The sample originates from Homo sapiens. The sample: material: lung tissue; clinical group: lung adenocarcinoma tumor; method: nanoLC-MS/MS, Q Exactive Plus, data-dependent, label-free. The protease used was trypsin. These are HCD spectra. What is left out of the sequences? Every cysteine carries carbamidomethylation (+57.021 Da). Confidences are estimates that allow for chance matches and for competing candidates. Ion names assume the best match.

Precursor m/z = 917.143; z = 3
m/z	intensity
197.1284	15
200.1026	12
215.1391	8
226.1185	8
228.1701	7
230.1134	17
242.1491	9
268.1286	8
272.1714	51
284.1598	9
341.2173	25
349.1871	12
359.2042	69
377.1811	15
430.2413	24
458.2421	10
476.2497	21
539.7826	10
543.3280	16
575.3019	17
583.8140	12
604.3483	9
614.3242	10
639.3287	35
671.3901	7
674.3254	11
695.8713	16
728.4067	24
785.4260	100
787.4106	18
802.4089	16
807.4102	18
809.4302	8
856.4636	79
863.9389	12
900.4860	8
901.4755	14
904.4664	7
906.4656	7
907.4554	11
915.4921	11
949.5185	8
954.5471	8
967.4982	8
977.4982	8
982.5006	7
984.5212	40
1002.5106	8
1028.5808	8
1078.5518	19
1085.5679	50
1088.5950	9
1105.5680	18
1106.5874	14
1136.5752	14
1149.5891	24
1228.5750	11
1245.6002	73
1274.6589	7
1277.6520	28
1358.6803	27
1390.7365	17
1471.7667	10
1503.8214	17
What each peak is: y8+ at 785.4260, y9+ at 856.4636, y12+ at 1245.6002, y3+ at 359.2042, y2+ at 272.1714, y11+ at 1085.5679, y10+ at 984.5212, b12++ at 639.3287, b12+ at 1277.6520, y13+ at 1358.6803, b11+ at 1149.5891, y4+ at 430.2413, y7+ at 728.4067, b5+ at 476.2497, b10+ at 1078.5518, b14+ at 1503.8214, b3+ at 230.1134, b13+ at 1390.7365, b11++ at 575.3019, b13++ at 695.8713, y5+ at 543.3280, b4+ at 377.1811, int AQ at 200.1026, a4+ at 349.1871, y12-NH3+ at 1228.5750, b10++ at 539.7826, y14+ at 1471.7667, b5-H2O+ at 458.2421, int QL at 242.1491, b6+ at 604.3483, y10-NH3+ at 967.4982, b9+ at 949.5185, b18++ at 982.5006, int VK at 228.1701, y6+ at 671.3901
Peptide matches:
* TAGFVKPFTEAQLLCTQAGGQLASPR as its M+1 isotope, 0.90
PTMs: only the fixed ones; Formula: C121H194N34O37S; Theoretical neutral mass: 2747.4065 Da; Matched intensity: 73%; Bond coverage: 20 of 25; Source protein: Pulmonary surfactant-associated protein D (SFTPD, P35247); Residues: 267-292; Observed mass: 2748.407 Da (M+1 peak)